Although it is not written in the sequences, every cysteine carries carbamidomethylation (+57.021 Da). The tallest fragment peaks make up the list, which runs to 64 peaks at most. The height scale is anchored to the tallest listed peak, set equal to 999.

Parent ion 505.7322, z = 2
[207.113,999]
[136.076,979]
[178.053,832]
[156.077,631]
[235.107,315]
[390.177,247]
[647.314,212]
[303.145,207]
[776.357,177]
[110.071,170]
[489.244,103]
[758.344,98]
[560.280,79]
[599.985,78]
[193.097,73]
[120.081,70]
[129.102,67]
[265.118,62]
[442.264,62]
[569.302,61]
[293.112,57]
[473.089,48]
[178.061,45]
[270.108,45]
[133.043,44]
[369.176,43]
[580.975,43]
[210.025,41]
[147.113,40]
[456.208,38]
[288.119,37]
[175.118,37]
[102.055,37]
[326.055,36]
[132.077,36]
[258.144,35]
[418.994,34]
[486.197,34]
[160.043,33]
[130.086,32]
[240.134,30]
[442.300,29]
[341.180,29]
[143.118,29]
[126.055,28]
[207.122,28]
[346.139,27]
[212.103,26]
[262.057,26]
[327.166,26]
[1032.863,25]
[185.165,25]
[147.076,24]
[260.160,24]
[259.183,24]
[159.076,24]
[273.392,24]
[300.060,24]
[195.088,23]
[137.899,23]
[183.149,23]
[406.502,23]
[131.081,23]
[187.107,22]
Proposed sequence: AYESAVSFH
Confidence: 0.99
PTMs: none | Calculated monoisotopic mass: 1009.4505 Da | Intensity explained: 68% | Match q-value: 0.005 | Residues whose order the peaks leave open: A1-Y2
Identified fragments: immonium E = 102.06, immonium H = 110.07, immonium F = 120.08, SA-CO internal = 131.08, immonium Y = 136.08, y1 = 156.08, SA internal = 159.08, VS internal = 187.11, a2 = 207.11, b2 = 235.11, SAV-H2O internal = 240.13, SAV internal = 258.14, YE-CO internal = 265.12, ESA-H2O internal = 270.11, ESA internal = 288.12, YE internal = 293.11, y2 = 303.15, b3-H2O = 346.14, y3 = 390.18, y4 = 489.24, y5 = 560.28, y6 = 647.31, y7-H2O = 758.34, y7 = 776.36

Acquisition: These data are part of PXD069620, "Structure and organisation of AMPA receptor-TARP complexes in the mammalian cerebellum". In terms of species, the sample is from Sus scrofa domesticus. The sample: material: cerebellar synaptosome AMPA receptor complexes; treatment: GluA4 nanobody (Nb74) pull-down. enzyme=trypsin. Spectra were acquired by HCD fragmentation; the instrument was Q Exactive Plus.